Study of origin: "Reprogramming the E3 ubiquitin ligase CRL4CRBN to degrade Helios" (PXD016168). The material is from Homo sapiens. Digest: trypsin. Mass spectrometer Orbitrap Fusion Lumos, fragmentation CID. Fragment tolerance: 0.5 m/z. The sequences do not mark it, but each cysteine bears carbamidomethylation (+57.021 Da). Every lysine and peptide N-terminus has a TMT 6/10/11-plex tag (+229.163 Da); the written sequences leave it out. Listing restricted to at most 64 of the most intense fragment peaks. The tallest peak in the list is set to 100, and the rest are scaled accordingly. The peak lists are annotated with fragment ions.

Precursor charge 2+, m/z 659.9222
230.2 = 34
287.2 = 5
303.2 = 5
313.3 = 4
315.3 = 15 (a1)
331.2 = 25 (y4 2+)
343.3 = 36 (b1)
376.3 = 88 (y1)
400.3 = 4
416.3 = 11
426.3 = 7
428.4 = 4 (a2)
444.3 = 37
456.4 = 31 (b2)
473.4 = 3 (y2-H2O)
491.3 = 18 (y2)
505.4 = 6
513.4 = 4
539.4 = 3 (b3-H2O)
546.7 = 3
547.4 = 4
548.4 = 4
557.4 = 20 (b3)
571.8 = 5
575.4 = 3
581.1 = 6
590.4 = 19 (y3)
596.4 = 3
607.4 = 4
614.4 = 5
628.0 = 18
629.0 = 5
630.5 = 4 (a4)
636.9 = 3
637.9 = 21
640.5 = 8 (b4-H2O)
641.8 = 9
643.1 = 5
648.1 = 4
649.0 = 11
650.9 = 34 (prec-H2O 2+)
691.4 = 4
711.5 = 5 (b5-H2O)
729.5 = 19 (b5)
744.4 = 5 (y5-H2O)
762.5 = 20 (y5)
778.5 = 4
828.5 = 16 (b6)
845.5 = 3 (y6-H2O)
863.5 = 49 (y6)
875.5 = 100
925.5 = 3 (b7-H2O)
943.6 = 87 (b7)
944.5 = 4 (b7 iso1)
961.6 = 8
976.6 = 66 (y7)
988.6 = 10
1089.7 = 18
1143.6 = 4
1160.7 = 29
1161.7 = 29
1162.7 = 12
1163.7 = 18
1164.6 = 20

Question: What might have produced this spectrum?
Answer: IITTAVDK
How sure: 99%
Other possibilities: none found